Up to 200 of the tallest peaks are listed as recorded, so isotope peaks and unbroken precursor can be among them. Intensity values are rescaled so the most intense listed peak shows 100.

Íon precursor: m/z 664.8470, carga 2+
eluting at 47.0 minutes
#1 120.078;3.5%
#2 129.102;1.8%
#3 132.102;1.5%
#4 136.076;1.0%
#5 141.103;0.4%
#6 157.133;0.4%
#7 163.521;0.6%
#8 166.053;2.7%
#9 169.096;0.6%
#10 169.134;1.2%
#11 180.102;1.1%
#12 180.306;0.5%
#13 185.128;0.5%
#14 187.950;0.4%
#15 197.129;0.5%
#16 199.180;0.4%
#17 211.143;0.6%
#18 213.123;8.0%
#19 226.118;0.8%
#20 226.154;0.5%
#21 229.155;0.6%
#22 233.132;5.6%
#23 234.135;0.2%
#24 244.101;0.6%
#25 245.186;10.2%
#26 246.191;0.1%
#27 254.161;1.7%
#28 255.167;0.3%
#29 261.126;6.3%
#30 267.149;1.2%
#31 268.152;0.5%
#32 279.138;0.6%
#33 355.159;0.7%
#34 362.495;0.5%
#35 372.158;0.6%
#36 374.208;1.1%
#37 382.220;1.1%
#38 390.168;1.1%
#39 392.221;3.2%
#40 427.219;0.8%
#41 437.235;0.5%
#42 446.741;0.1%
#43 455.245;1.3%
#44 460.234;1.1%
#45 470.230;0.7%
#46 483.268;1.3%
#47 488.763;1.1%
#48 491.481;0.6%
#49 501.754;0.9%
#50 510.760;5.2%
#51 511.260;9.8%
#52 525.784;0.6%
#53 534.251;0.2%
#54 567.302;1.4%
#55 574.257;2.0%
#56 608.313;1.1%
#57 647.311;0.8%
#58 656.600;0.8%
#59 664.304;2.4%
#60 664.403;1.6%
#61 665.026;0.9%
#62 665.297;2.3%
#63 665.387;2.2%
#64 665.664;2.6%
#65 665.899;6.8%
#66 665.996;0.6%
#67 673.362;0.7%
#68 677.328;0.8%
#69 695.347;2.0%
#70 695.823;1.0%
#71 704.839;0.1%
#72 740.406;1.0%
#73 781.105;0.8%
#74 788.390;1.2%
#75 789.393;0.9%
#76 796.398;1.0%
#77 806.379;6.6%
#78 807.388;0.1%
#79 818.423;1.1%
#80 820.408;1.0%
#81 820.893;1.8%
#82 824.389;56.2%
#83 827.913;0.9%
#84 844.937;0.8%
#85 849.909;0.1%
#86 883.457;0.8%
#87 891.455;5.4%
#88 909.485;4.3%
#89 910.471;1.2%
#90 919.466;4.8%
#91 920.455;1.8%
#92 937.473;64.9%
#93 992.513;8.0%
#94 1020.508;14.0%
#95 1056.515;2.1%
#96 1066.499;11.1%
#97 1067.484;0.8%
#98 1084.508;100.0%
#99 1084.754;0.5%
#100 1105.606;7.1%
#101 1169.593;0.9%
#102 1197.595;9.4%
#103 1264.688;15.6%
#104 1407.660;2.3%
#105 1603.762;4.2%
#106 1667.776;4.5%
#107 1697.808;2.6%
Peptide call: RPQEPSEIM(+15.99)IL
Confidence: 0.99
Modifications: oxidation on M9 | Elemental formula: C57H97N15O19S | Monoisotopic mass: 1327.6806 Da | Precursor error: -0.9 ppm | Share of listed intensity explained: 71% | Cleavages seen: 9 of 10 | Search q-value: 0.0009 | Protein: Meiosis regulator and mRNA stability factor 1 (MARF1, Q9Y4F3) | Taxon: Homo sapiens | Residues the ladder does not order: R1-P2
Marked peaks: b9 1084.508, b8 937.473, b7 824.389, b9-CH4SO 1020.508, b9-H2O 1066.499, y2 245.186, b4 511.260, b10 1197.595, b7-H2O 806.379, internal-IM(+15.99) 261.126, internal-IM(+15.99)-CO 233.132, b8-H2O 919.466, y3 392.221, a9 1056.515, b6 695.347, internal-PSEIM(+15.99) 574.257, b8-NH3 920.455, b2 254.161, y1 132.102, a4 483.268, b5 608.313, y3-H2O 374.208, b3 382.220, b8-H2O²⁺ 460.234, internal-EIM(+15.99) 390.168, a7 796.398, a10 1169.593, internal-PQ 226.118, b9-NH3 1067.484, internal-PSEI 427.219, internal-PQE 355.159, internal-EIM(+15.99)-H2O 372.158, b2 13C 255.167, internal-IM(+15.99)-CO 13C 234.135, b7-H2O 13C 807.388, y2 13C 246.191

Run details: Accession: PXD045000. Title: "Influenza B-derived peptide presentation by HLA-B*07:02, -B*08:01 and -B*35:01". Origin (species): Homo sapiens. Conditions of this sample: strain: C1R.B*07:02; material: B-lymphoblastoid cells; genotype: transfected with HLA-B*07:02; treatment: uninfected; extract: HLA class I peptides immunopurified with W6/32 antibody; fraction: pool 6. Digestion enzyme: none used. Instrument of acquisition: Q Exactive.